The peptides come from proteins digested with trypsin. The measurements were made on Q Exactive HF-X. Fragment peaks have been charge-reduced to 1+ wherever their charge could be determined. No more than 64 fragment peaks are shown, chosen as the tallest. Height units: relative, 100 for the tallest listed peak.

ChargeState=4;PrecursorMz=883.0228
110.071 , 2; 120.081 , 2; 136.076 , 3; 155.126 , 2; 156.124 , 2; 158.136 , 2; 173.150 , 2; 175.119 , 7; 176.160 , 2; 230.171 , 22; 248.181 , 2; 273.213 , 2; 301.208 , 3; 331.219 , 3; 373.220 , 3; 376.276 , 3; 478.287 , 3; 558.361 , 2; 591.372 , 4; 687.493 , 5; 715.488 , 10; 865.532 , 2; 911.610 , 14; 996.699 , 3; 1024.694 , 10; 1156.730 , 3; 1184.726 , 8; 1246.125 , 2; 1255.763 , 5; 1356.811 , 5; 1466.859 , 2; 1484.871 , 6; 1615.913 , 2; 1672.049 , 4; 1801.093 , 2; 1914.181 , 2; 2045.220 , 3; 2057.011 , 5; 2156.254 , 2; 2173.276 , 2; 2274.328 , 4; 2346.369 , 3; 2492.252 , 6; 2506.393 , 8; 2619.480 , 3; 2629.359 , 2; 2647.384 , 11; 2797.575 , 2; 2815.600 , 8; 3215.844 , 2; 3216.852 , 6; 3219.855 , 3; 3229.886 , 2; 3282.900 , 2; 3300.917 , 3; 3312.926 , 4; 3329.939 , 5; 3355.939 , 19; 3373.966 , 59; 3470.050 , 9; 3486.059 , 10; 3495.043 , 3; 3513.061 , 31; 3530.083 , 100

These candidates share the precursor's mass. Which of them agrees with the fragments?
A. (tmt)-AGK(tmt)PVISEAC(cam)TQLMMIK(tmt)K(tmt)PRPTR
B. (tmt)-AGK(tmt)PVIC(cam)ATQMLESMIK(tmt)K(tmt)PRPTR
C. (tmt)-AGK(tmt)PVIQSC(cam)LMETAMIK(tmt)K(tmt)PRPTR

Choice B ((tmt)-AGK(tmt)PVIC(cam)ATQMLESMIK(tmt)K(tmt)PRPTR).

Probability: 99%
Assigned peaks: 175.119: y1 +R, 373.220: y3 +PT, 1672.049: y10, 1801.093: y11 +E, 1914.181: y12 +L, 2045.220: y13 +M, 2173.276: y14 +Q, 2274.328: y15 +T, 301.208: b1 +(tmt)-A, 715.488: b3 +GK(tmt), 911.610: b5 +PV, 1024.694: b6 +I, 1184.726: b7 +C(cam), 1255.763: b8 +A, 1356.811: b9 +T, 1484.871: b10 +Q, 1615.913: b11 +M, 2156.254: y14-NH3, 2797.575: y20-NH3, 1466.859: b10-H2O, 273.213: a1, 687.493: a3, 996.699: a6, 1156.730: a7, 230.171: intact tag